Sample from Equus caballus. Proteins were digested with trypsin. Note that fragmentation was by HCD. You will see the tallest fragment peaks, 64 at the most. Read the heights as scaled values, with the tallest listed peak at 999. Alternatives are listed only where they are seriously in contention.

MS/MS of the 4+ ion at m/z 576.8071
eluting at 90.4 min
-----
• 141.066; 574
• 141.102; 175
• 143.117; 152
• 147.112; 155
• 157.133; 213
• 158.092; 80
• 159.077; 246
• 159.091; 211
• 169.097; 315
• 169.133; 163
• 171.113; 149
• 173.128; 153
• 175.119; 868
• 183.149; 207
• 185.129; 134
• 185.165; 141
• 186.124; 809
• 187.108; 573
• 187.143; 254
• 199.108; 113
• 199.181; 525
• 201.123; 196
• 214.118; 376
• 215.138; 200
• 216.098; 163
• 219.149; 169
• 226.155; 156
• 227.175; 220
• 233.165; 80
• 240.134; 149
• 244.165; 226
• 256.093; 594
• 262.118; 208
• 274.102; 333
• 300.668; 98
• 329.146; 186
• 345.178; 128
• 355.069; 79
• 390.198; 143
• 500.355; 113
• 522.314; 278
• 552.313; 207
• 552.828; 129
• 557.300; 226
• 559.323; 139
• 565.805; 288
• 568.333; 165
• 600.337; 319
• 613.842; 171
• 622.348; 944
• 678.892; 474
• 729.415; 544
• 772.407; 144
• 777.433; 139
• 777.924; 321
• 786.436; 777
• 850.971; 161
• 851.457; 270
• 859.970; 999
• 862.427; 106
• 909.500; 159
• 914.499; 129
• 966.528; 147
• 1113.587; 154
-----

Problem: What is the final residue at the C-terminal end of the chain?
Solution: R, arginine.

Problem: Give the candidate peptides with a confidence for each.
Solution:
* GTDVNVFNTILTTRSYPHLR, near certain

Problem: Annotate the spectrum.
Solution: 859.97 y14 2+, 622.35 y10 2+, 175.12 y1, 186.12 int VN-CO, 786.44 y13 2+, 256.09 b3-H2O, 141.07 b2-H2O, 729.42 y12 2+, 199.18 int IL-CO, 678.89 y11 2+, 214.12 int VN, 274.10 b3, 777.92 y13-NH3 2+, 565.81 y9 2+, 522.31 y4, 851.46 y14-NH3 2+, 187.14 int TI-CO, 159.08 b2, 557.30 y9-NH3 2+, 227.18 int IL, 262.12 int FN, 215.14 int TI, 329.15 int DVN, 613.84 y10-NH3 2+, 216.10 int NT, 850.97 y14-H2O 2+, 909.50 y15 2+, 1113.59 y9-NH3, 966.53 y16 2+, 772.41 y6, 777.43 y13-H2O 2+, 158.09 y1-NH3

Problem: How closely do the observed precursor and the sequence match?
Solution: The calculated value is m/z 576.8078, and the resulting error is -1.3 ppm.

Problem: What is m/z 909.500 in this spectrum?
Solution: m/z 909.500 is due to y15 2+, that is, the last 15 residues (VFNTILTTRSYPHLR), charge 2+.